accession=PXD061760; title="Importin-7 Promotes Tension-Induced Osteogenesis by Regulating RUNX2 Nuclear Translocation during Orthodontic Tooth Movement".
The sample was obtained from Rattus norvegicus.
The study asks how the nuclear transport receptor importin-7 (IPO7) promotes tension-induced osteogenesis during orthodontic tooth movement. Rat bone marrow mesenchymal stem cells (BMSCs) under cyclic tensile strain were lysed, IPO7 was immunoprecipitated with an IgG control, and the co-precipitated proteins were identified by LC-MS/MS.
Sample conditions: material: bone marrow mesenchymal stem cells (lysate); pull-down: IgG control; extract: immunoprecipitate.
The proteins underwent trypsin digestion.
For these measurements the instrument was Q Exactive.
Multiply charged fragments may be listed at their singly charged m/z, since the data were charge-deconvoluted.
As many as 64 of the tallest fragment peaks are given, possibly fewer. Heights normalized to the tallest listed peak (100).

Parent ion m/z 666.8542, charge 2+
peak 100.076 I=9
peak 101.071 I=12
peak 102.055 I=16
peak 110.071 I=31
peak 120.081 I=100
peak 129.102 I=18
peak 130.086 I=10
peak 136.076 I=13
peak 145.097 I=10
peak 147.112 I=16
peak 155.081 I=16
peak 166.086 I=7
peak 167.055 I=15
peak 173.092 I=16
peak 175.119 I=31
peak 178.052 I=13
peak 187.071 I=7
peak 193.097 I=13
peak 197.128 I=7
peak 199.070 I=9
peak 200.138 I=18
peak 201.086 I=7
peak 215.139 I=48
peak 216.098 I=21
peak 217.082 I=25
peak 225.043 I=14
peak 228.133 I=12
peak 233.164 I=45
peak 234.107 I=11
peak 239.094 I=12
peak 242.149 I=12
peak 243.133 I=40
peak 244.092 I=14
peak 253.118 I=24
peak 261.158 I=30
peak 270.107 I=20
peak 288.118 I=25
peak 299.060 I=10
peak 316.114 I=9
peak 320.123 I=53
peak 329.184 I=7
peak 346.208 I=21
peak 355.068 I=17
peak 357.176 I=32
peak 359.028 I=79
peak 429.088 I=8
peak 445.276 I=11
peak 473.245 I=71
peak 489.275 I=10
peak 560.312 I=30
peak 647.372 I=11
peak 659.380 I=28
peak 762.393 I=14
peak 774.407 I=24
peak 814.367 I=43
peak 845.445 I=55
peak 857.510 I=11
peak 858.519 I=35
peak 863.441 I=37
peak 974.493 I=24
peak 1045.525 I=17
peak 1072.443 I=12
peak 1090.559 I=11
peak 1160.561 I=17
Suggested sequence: LENLTDTTVAQK (prob. 99%)
PTMs: none
Formula: C56H97N15O22
Calculated monoisotopic mass: 1331.6933 Da
Share of listed intensity explained: 20%
Backbone bonds with an ion: 8 of 11
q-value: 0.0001
Observed mass: 1331.694 Da
Order taken from the database: L1-E2, A10-Q11
Marked peaks:
- 147.112: y1
- 346.208: y3
- 445.276: y4
- 647.372: y6
- 762.393: y7
- 863.441: y8
- 243.133: b2
- 357.176: b3
- 129.102: y1-H2O
- 130.086: y1-NH3
- 215.139: a2
- 329.184: a3
- 101.071: Imm-Q
- 102.055: Imm-E